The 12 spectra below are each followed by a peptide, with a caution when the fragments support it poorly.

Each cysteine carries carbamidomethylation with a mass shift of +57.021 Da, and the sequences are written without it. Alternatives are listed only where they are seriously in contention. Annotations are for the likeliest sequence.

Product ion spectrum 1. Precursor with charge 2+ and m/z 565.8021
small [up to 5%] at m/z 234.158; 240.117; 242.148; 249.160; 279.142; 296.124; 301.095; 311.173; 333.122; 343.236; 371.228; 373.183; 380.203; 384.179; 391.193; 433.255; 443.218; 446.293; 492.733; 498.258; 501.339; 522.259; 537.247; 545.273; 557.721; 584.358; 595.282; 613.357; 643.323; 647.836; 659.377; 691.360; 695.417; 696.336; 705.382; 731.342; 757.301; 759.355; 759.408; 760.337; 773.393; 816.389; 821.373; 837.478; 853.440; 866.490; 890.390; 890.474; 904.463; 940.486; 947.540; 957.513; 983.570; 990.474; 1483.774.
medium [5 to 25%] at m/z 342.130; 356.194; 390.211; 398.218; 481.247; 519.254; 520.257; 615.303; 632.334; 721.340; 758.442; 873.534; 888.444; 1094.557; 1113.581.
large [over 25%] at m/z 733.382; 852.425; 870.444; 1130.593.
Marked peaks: 373.183 is y3-NH3; 380.203 is b3-H2O; 390.211 is y3; 398.218 is b3; 481.247 is b4-H2O; 519.254 is y4; 615.303 is y5-NH3; 632.334 is y5; 733.382 is y6; 852.425 is y7-H2O; 870.444 is y7; 1130.593 is parent
Possible peptides:
  FIHTLESQR - 99%
Mods: none
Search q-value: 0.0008
Protein: Plexin-B1 (PLXNB1, O43157)
Order not fixed by the main ion series: F1-I2, S7-R9

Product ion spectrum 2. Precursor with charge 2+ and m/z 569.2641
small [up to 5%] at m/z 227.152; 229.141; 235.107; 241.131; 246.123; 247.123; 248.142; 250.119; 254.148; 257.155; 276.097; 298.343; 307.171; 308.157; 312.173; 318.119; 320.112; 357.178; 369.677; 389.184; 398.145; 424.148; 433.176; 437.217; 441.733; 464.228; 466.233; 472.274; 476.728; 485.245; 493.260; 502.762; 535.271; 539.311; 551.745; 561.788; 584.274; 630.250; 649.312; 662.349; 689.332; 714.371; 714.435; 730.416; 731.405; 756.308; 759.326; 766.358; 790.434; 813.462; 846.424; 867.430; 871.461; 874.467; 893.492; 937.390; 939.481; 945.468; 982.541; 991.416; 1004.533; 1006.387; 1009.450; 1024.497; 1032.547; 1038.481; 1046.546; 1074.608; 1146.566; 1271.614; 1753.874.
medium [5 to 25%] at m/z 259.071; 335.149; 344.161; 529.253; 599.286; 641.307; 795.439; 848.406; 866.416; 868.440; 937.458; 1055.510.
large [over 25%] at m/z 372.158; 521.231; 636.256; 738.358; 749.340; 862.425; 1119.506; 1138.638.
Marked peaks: 259.071 is b2-NH3; 276.097 is b2; 318.119 is y2-NH3; 335.149 is y2; 372.158 is b3-NH3; 389.184 is b3; 485.245 is b4-NH3; 521.231 is y3; 599.286 is b5-H2O; 636.256 is y4; 749.340 is y5; 862.425 is y6; 1009.450 is y7
Possible peptides:
  QM[+15.9949]LLDWCR - 99%
Mods: oxidation on M2
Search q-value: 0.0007
Protein: Smoothelin (SMTN, P53814)
Order not fixed by the main ion series: C7-R8

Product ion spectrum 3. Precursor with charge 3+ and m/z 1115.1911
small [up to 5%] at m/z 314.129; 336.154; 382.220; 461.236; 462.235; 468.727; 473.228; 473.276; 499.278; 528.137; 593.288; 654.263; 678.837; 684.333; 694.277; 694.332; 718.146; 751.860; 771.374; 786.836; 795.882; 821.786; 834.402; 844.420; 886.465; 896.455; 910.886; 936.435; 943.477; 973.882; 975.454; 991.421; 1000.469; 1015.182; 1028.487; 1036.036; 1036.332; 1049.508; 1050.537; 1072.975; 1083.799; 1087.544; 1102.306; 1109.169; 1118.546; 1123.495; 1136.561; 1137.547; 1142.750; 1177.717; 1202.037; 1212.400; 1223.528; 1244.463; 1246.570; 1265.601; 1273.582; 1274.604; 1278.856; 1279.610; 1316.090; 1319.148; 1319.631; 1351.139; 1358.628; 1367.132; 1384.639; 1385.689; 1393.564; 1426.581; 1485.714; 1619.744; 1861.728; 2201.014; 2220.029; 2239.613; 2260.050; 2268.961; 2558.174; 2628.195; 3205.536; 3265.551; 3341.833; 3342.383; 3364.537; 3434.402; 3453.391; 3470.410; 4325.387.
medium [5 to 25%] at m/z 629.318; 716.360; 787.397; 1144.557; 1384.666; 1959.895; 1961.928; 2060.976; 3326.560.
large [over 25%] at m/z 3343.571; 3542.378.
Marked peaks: 336.154 is SFT internal; 461.236 is y4; 468.727 is b8++; 593.288 is b4; 629.318 is y6; 684.333 is b12-NH3++; 716.360 is y7; 751.860 is y17++; 787.397 is y8; 834.402 is b15++; 886.465 is y9; 936.435 is b8; 943.477 is y10; 1000.469 is b19++; 1049.508 is b9; 1087.544 is y12; 1109.169 is parent-H2O+++; 1118.546 is b10-H2O; 1136.561 is b10; 1144.557 is y13; 1265.601 is b11-H2O; 1273.582 is y14; 1367.132 is y30-H2O++; 1384.666 is b12; 1959.895 is y22; 2060.976 is y23; 2628.195 is b27; 3343.571 is parent
Possible peptides:
  RYCINSAALSFTPADSSGTAEGGSGVASPAQADK - 99%
Mods: only the fixed ones
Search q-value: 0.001
Protein: Methionine-R-sulfoxide reductase B3 (MSRB3, Q8IXL7)
Order not fixed by the main ion series: R1-I4, N5-A8, P13-D15, G18-T19, G23-S24, P29-A30, Q31-K34

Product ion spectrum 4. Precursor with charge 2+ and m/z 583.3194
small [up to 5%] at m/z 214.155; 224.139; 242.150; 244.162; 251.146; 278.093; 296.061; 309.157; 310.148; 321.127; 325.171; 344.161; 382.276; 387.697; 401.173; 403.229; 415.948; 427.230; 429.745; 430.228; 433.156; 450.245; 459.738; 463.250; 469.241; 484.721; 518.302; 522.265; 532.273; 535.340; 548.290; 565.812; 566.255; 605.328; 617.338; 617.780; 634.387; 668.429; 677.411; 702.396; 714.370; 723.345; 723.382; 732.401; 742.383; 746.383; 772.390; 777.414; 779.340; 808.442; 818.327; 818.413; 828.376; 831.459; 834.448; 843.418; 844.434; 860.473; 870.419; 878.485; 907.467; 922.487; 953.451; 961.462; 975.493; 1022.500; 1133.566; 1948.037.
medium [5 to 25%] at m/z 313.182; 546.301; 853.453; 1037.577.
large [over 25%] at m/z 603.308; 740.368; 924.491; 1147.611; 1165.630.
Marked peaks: 214.155 is a2; 224.139 is b2-H2O; 242.150 is b2; 403.229 is y3; 427.230 is y7++; 429.745 is b8-H2O++; 532.273 is y4; 546.301 is b5-NH3; 603.308 is y5; 617.338 is b6-NH3; 723.345 is y6-NH3; 740.368 is y6; 746.383 is b7-NH3; 853.453 is y7; 907.467 is y8-NH3; 924.491 is y8; 1037.577 is y9; 1165.630 is parent
Possible peptides:
  QIALHAELDR - 99%
Mods: none
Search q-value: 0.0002
Protein: DCC-interacting protein 13-alpha (APPL1, Q9UKG1)
Order not fixed by the main ion series: L8-R10

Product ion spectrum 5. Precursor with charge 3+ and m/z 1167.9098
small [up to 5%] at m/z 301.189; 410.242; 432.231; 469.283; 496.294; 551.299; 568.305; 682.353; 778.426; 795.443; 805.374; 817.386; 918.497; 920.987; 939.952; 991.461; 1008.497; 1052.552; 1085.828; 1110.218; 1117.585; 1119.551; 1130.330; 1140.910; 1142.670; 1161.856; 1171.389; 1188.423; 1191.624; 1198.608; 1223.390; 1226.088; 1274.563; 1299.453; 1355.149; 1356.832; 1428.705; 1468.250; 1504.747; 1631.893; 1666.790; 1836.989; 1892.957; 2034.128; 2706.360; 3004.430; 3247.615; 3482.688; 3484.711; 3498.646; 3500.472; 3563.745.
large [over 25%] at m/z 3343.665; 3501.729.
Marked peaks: 301.189 is y3; 410.242 is APQL internal; 432.231 is y4; 568.305 is b6; 682.353 is b7; 778.426 is b8-NH3; 795.443 is b8; 805.374 is y15++; 918.497 is b17++; 939.952 is y18++; 1008.497 is y19++; 1052.552 is b10; 1666.790 is y16; 1892.957 is b18; 3343.665 is y31; 3501.729 is parent
Possible peptides:
  SAPQLANLQESFISHIVGPLCNSYDSAGLMPGK - 90%
Mods: only the fixed ones
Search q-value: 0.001
Protein: cGMP-inhibited 3',5'-cyclic phosphodiesterase 3A (PDE3A, Q14432)
Order not fixed by the main ion series: S1-A2, P3-A6, Q9-E10, S11-S14, I16-V17, P19-L29, P31-K33

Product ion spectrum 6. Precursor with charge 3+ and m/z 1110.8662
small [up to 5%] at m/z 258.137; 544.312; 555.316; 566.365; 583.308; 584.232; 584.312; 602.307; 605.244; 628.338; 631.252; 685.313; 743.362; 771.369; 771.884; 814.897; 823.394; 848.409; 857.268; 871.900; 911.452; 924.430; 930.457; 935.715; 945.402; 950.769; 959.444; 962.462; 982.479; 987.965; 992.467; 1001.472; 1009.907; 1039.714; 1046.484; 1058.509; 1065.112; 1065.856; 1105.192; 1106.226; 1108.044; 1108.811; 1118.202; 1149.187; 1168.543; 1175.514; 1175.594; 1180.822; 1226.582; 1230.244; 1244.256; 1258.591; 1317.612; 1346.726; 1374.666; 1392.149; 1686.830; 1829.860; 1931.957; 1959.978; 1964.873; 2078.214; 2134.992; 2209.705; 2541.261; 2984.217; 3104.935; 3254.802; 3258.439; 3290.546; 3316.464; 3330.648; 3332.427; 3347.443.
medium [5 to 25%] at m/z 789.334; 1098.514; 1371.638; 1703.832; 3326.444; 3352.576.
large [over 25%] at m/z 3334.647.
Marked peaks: 583.308 is PVESGL internal; 605.244 is y5; 685.313 is b8; 771.369 is y15++; 789.334 is y7; 814.897 is y16++; 959.444 is y9; 1046.484 is y10; 1105.192 is parent-NH3+++; 1175.514 is y11; 1258.591 is y26-NH3++; 1371.638 is y13; 1931.957 is a22; 1959.978 is b22
Possible peptides:
  ASGLPSGDLDSSGLTSTVGSGLPVESGLPSGDEER - 90%
Mods: none
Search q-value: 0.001
Protein: Aggrecan core protein (ACAN, P16112)
Order not fixed by the main ion series: A1-D8, L9-G19, G21-L22, P23-V24, G27-L28, P29-S30, G31-R35

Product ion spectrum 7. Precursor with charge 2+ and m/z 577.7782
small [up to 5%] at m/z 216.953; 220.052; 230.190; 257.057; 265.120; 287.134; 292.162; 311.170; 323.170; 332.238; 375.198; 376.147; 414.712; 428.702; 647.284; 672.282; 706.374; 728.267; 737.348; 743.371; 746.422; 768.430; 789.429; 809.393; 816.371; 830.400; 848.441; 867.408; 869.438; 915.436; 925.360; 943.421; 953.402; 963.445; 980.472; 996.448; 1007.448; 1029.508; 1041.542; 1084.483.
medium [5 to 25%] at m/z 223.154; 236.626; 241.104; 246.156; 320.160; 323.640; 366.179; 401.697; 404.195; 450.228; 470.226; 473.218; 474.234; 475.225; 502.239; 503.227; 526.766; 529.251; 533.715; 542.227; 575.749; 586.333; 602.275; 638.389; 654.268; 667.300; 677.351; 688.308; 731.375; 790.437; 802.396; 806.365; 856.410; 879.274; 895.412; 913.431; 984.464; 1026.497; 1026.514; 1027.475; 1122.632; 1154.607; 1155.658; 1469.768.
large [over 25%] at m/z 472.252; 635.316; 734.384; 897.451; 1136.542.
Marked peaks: 236.626 is y4++; 246.156 is y2; 375.198 is y3; 472.252 is y4; 502.239 is b4-H2O; 635.316 is y5; 734.384 is y6; 897.451 is y7; 1026.497 is y8
Possible peptides:
  QEYVYPEAR - 99%
Mods: none
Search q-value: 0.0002
Protein: Calcium uniporter protein, mitochondrial (MCU, Q8NE86)
Order not fixed by the main ion series: A8-R9

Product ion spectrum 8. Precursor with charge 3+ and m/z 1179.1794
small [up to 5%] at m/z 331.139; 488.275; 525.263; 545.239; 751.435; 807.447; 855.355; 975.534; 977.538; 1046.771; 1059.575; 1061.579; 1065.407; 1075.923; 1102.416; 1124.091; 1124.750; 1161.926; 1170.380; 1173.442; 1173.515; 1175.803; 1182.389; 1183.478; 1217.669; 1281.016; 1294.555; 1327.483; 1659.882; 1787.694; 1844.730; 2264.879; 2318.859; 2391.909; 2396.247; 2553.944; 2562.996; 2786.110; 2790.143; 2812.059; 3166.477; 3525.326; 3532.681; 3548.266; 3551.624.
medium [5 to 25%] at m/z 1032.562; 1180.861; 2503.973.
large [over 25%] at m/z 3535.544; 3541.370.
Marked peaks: 488.275 is y11++; 807.447 is y9; 975.534 is y11; 1032.562 is y12; 1173.515 is parent-NH3+++; 1281.016 is b23++; 1659.882 is y18; 2503.973 is b22; 2786.110 is b26; 3535.544 is parent
Possible peptides:
  DDESCPDLPHSCSCSETNEVALGPAGPPGGPGLR - 60%
  none of these - 40%

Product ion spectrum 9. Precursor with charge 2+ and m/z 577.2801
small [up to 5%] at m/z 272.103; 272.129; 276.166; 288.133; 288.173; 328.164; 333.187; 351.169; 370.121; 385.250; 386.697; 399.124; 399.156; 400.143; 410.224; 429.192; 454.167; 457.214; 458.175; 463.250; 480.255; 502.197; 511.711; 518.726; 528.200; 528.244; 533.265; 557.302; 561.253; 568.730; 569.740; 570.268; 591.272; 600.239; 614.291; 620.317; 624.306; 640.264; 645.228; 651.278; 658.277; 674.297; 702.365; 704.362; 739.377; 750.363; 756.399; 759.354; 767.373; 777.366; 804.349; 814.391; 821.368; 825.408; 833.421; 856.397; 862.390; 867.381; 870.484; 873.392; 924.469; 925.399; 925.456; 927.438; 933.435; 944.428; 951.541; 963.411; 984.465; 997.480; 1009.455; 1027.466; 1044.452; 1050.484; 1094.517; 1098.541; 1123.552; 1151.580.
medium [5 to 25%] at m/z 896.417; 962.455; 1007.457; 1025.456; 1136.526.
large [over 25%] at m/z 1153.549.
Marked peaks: 333.187 is y2; 480.255 is y3; 620.317 is y5-H2O; 674.297 is b6; 767.373 is y6; 804.349 is b7-NH3; 821.368 is b7; 896.417 is y7; 1007.457 is b8; 1025.456 is y8; 1153.549 is parent
Possible peptides:
  KEEEASFWK - 99%
Mods: none
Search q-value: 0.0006
Protein: Uncharacterized protein C1orf198 (C1orf198, Q9H425)
Order not fixed by the main ion series: E4-S6

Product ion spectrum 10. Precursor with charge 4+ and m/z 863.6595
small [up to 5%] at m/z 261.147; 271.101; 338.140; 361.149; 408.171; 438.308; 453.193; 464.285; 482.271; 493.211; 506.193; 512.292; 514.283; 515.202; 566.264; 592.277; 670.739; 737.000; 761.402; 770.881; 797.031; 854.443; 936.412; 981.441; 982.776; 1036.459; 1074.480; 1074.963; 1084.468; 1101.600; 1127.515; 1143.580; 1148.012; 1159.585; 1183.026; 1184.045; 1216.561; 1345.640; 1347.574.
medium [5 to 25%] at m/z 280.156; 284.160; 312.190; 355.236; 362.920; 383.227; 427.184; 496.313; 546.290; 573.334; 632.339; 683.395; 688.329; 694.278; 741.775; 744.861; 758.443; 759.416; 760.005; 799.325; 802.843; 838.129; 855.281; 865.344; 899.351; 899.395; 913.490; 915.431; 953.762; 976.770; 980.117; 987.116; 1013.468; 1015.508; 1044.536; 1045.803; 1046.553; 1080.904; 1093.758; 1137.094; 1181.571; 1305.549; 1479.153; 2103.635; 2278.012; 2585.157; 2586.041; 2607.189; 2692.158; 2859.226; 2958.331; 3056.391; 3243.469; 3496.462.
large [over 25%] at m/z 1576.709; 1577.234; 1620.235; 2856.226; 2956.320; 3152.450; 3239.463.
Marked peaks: 284.160 is VSP internal; 383.227 is VSPV internal; 496.313 is b5; 546.290 is PVVYS internal; 758.443 is b7; 760.005 is y19+++; 913.490 is y9; 1044.536 is y10; 1127.515 is b19-NH3++; 1181.571 is y11; 1183.026 is y20++; 1347.574 is y23++; 1576.709 is y27++; 1620.235 is y28++; 2278.012 is y19; 2607.189 is y22; 2956.320 is y25; 3152.450 is y27; 3239.463 is y28
Possible peptides:
  LVSPVVYSQNSAHCMTFWYHMSGSHVGTLR - 90%
Mods: only the fixed ones
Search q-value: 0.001
Protein: Neuropilin-1 (NRP1, O14786)
Order not fixed by the main ion series: L1-V2, P4-V5, V6-Y7, Q9-N10, A12-Y19, S22-R30

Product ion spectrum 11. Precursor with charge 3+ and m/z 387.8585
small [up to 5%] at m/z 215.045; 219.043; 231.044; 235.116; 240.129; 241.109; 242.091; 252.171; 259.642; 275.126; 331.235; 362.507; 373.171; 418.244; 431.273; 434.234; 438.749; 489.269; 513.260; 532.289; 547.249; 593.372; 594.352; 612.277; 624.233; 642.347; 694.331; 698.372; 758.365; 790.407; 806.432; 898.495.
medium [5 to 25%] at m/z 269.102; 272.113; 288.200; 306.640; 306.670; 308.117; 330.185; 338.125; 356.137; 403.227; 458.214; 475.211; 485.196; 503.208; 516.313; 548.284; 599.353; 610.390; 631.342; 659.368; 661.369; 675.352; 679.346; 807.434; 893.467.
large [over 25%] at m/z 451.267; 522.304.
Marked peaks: 241.109 is a2; 269.102 is b2; 288.200 is y2; 330.185 is y5++; 338.125 is b3-H2O; 356.137 is b3; 434.234 is y3-NH3; 451.267 is y3; 475.211 is a4; 485.196 is b4-H2O; 503.208 is b4; 522.304 is y4; 642.347 is y5-NH3; 659.368 is y5; 806.432 is y6; 893.467 is y7
Possible peptides:
  HMSFHAYIR - 99%
Mods: none
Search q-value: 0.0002
Protein: Nuclear protein localization protein 4 homolog (NPLOC4, Q8TAT6)
Order not fixed by the main ion series: H1-M2, I8-R9

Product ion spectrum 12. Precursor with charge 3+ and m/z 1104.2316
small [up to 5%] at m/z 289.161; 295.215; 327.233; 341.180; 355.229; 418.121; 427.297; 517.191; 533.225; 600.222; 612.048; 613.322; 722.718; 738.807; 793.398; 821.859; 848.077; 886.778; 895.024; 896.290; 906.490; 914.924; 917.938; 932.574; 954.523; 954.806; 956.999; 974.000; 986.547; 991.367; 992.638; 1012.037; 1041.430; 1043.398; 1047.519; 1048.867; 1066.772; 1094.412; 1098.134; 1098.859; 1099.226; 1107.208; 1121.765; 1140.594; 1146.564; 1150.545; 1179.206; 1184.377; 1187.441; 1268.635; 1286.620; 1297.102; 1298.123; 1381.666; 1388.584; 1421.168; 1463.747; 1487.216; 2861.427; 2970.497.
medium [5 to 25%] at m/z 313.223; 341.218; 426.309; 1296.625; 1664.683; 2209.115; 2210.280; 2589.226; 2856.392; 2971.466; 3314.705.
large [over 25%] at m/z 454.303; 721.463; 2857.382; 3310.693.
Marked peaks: 289.161 is y2; 313.223 is a4; 341.180 is PDK internal; 341.218 is b4; 418.121 is PCC internal; 426.309 is a5; 454.303 is b5; 517.191 is PCCV internal; 533.225 is y4; 721.463 is b8; 793.398 is y6; 974.000 is y17++; 1047.519 is y28+++; 1286.620 is y22-H2O++; 1463.747 is b14; 2857.382 is y25; 2970.497 is y26
Possible peptides:
  AVGIIPGIPEPCCVPDKMNSLGVLFLDENR - 90%
Mods: only the fixed ones
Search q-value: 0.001
Protein: Growth/differentiation factor 10 (GDF10, P55107)
Order not fixed by the main ion series: A1-V2, G3-I4, P6-I8, P9-C13, P15-L24, F25-L26, D27-E28, N29-R30

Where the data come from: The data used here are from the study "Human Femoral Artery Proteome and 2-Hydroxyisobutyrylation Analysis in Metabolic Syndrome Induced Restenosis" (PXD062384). The material is from Homo sapiens. Cleaved with trypsin. Instrument of acquisition: timsTOF Pro. Where isotope peaks gave a fragment's charge, it was converted to its singly charged m/z.